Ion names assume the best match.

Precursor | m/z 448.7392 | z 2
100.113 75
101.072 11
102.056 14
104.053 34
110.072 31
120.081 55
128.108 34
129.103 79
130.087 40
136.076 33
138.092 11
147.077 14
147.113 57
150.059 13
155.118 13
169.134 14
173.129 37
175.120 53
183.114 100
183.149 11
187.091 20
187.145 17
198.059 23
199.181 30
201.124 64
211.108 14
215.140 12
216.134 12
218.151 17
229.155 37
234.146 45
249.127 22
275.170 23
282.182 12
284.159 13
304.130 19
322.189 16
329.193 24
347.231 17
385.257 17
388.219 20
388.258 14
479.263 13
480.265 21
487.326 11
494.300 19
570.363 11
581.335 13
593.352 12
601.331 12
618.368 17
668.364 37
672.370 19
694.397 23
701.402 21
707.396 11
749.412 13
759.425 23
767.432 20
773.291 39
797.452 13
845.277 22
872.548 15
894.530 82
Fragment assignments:
102.056 a1
120.081 immonium F
129.103 y1-H2O
130.087 y1-NH3
147.113 y1
201.124 a2
211.108 b2-H2O
216.134 y2-H2O
234.146 y2
347.231 y3
494.300 y4
581.335 y5
668.364 y6
767.432 y7
Best hit: EVSSFLSK
Confidence: 99%
Calculated mass: 895.4651 Da | Precursor error: -1.4 ppm | Intensity explained: 29% | From protein: DNA polymerase epsilon catalytic subunit A (POLE, Q07864) | Residues: 115-122 | Residues the ladder does not order: none

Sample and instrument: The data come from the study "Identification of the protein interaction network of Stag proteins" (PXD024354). The origin of the sample is Homo sapiens. enzyme=trypsin. Mass spectrometer used: Q Exactive. Note that fragments of known charge are reported as if singly charged.